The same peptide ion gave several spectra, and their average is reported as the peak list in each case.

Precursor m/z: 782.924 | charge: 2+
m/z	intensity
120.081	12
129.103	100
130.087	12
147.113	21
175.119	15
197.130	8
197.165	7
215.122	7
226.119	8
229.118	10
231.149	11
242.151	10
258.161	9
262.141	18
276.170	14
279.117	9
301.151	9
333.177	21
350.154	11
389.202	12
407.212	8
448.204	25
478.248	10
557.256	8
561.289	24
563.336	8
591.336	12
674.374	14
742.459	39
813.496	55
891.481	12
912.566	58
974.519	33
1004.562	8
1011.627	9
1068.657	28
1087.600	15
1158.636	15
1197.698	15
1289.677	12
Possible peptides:
#1 KFMALGSGVIIDADK (0.99)
Modifications: none
Formula: C70H117N17O21S
Monoisotopic mass: 1563.8331 Da
Share of listed intensity explained: 63%
Protein match: Periplasmic serine endoprotease DegP (degP, P0C0V0)
Protein positions: 109-123
Taxon: Escherichia coli
Annotation: 120.081 (immonium F), 129.103 (y_1-H2O), 130.087 (y_1-NH3), 147.113 (y_1), 229.118 (internal ID), 242.151 (internal ALG), 258.161 (b_2-H2O), 262.141 (y_2), 276.170 (b_2), 279.117 (internal FM), 301.151 (internal GSGV), 333.177 (y_3), 350.154 (internal FMA), 389.202 (b_3-H2O), 407.212 (b_3), 448.204 (y_4), 478.248 (b_4), 561.289 (y_5), 563.336 (a_5), 591.336 (b_5), 674.374 (y_6), 891.481 (b_9), 974.519 (y_10), 1004.562 (b_10), 1087.600 (y_11), 1158.636 (y_12), 1289.677 (y_13)

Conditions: The sample is from Escherichia coli. The peptide ions were fragmented by HCD.